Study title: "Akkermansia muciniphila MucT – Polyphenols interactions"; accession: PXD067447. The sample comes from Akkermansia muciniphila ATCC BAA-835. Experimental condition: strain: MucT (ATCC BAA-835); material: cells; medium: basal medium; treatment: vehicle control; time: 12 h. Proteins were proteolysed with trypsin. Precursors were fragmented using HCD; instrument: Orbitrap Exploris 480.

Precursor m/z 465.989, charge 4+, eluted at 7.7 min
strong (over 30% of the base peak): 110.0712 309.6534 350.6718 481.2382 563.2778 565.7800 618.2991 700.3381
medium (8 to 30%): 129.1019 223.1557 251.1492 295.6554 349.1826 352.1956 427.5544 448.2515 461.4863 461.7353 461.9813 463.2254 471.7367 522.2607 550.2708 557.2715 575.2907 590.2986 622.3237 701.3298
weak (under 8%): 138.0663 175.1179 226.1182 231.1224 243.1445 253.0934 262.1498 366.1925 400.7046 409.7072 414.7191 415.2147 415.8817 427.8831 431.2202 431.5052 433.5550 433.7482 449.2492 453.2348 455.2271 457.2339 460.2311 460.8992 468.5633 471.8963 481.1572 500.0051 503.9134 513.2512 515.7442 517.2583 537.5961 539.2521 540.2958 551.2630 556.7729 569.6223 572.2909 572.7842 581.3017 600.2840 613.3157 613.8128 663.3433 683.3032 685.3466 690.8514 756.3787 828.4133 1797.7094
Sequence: HLTEHLSTNKHDVSSR
Confidence in the match: 0.99
PTMs: none
Chemical formula: C77H125N27O27
Monoisotopic mass: 1859.9238 Da
Share of listed intensity explained: 81%
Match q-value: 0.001
From protein: Small ribosomal subunit protein uS15 (rpsO, B2UNB0)
Location: 33-48
Organism: Akkermansia muciniphila
Precursor neutral mass: 1859.927 Da
Cleavage: one end was not made by the enzyme
Order not fixed by the main ion series: none
Fragment ions: imm H (110.0712), y1+ (175.1179), a2+ (223.1557), internal-NK (243.1445), b2+ (251.1492), internal-HD (253.0934), y2+ (262.1498), b5++ (309.6534), y3+ (349.1826), y6++ (350.6718), b3+ (352.1956), b6++ (366.1925), b7-H2O++ (400.7046), b7++ (409.7072), y7++ (414.7191), y11+++ (415.2147), y4-NH3+ (431.2202), b11+++ (433.5550), y4+ (448.2515), b8++ (460.2311), y12+++ (460.8992), precursor-H2O++++ (461.4863), precursor-NH3++++ (461.7353), b4-H2O+ (463.2254), y8++ (471.7367), b12+++ (471.8963), b4+ (481.2382), y13+++ (503.9134), y9-H2O++ (513.2512), b9++ (517.2583), y9++ (522.2607), y14+++ (537.5961), y10-H2O++ (556.7729), y10-NH3++ (557.2715), y5+ (563.2778), y10++ (565.7800), b10-H2O++ (572.2909), b10-NH3++ (572.7842), y15+++ (575.2907), b10++ (581.3017), a5+ (590.2986), b5-H2O+ (600.2840), y11-H2O++ (613.3157), y11-NH3++ (613.8128), b5+ (618.2991), y11++ (622.3237), y6-NH3+ (683.3032), y12++ (690.8514), y6+ (700.3381)